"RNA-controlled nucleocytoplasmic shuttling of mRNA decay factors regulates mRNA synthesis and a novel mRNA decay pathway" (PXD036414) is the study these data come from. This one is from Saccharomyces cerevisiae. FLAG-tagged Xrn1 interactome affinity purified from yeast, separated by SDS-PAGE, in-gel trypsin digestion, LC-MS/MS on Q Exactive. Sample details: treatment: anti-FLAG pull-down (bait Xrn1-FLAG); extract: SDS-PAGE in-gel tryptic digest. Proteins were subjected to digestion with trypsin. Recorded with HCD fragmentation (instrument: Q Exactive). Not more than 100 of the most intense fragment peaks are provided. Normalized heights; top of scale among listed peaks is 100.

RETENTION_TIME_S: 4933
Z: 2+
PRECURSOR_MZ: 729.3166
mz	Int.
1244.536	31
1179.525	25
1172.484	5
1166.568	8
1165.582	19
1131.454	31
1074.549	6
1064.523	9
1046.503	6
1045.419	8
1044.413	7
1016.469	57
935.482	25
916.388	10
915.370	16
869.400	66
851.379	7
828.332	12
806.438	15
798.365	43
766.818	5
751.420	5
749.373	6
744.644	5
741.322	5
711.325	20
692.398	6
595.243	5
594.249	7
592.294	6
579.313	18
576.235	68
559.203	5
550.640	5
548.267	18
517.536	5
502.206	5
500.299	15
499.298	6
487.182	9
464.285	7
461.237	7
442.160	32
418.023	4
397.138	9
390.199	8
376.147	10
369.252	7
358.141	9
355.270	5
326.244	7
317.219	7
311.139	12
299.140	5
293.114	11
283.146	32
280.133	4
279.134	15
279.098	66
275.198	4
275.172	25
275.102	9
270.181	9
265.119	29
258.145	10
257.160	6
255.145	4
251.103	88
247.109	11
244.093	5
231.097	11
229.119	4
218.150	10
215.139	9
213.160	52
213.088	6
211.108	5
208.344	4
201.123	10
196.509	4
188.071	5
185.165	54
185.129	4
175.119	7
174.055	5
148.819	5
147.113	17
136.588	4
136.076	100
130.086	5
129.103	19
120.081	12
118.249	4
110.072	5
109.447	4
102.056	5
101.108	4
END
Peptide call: DYYFASYSADQK 99%
PTMs: none; Formula: C67H88N14O23; Explained intensity: 46%; Bonds covered: 10 of 11; Source protein: Uncharacterized protein YNL050C (YNL050C, P53952); Protein positions: 134-145; Organism: Saccharomyces cerevisiae; Neutral mass: 1456.619 Da; Residues whose order the peaks leave open: D1-Y2
Assignments: 101.11 is Imm-K, 120.08 is Imm-F, 129.10 is y1-H2O, 130.09 is y1-NH3, 136.08 is Imm-Y, 147.11 is y1, 244.09 is internal DQ, 251.10 is a2, 257.16 is y2-H2O, 258.15 is y2-NH3, 275.17 is y2, 279.10 is b2, 283.15 is internal YF-CO, 311.14 is internal YF, 390.20 is y3, 442.16 is b3, 461.24 is y4, 548.27 is y5, 711.33 is y6, 798.37 is y7, 869.40 is y8, 1016.47 is y9, 1179.53 is y10